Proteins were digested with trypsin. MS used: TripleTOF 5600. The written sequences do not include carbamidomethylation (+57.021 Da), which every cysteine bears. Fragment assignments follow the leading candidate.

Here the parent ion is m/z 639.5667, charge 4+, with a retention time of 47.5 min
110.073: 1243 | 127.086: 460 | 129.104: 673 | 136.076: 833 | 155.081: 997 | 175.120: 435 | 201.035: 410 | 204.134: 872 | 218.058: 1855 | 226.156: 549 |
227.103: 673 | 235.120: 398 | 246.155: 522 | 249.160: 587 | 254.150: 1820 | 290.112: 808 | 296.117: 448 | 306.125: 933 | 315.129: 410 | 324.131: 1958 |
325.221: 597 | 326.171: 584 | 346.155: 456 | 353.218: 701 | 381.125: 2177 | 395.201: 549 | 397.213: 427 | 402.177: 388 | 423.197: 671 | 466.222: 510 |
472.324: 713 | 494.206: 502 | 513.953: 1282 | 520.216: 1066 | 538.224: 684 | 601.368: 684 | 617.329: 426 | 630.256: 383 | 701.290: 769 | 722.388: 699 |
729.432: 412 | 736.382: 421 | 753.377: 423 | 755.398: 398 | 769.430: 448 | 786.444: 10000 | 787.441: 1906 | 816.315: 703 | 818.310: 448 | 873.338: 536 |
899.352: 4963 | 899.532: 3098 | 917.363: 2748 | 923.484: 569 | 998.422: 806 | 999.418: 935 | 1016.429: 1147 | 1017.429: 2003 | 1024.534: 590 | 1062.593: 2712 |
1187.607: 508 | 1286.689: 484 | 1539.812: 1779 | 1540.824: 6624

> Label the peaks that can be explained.
204.134 is y2, 786.444 is y8, 923.484 is y9, 1024.534 is y10, 1187.607 is y11, 1286.689 is y12, 1539.812 is y15, 513.953 is y15^3, 324.131 is b3, 423.197 is b4, 538.224 is b5, 701.290 is b6, 816.315 is b7, 917.363 is b8, 1016.429 is b9, 129.104 is y1-H2O, 306.125 is b3-H2O, 520.216 is b5-H2O, 899.352 is b8-H2O, 998.422 is b9-H2O, 395.201 is a4, 127.086 is int(PG-CO), 155.081 is int(PG), 227.103 is int(PE), 235.120 is int(HP), 254.150 is int(VPG), 326.171 is int(PEV), 353.218 is int(VPGV), 402.177 is int(YTH), 617.329 is int(PGVVYT), 110.073 is imm. H, 136.076 is imm. Y, 787.441 is y8 M+1, 999.418 is b9-H2O M+1

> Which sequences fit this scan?
1) EGHVDYDTVPGVVYTHPEVASVGK	99%

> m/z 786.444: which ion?
It is y8 at m/z 786.444: the last 8 residues (PEVASVGK), charge 1+.

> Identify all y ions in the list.
y2, y8, y9, y10, y11, y12 and y15.

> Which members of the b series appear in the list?
b3, b4, b5, b6, b7, b8 and b9.